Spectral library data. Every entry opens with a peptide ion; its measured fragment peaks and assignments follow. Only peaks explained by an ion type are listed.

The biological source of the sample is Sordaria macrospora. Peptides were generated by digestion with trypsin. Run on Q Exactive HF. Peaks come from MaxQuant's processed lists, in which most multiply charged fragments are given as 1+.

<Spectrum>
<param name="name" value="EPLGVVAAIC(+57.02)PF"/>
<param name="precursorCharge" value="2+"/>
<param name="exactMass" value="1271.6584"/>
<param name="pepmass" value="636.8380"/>
<mz_values>120.081 133.043 242.150 263.139 268.165 367.235 379.199 405.157 423.170 466.302 478.268 496.278 577.334 595.344 648.370 666.383 737.421 850.501</mz_values>
<intensity_values>6.4 12.1 2.7 100.0 2.3 3.9 4.6 2.6 4.6 2.8 13.0 3.2 9.3 3.0 6.8 7.8 18.1 3.3</intensity_values>
<ann>"imm F" "imm C(cam)" "int(VAA)" "y2" "int(PLG)" "int(PLGV)" "b4-H2O" "y3-H2O" "y3" "int(PLGVV)" "b5-H2O" "b5" "b6-H2O" "b6" "b7-H2O" "b7" "b8" "b9"</ann>
</Spectrum>
Probability: 99%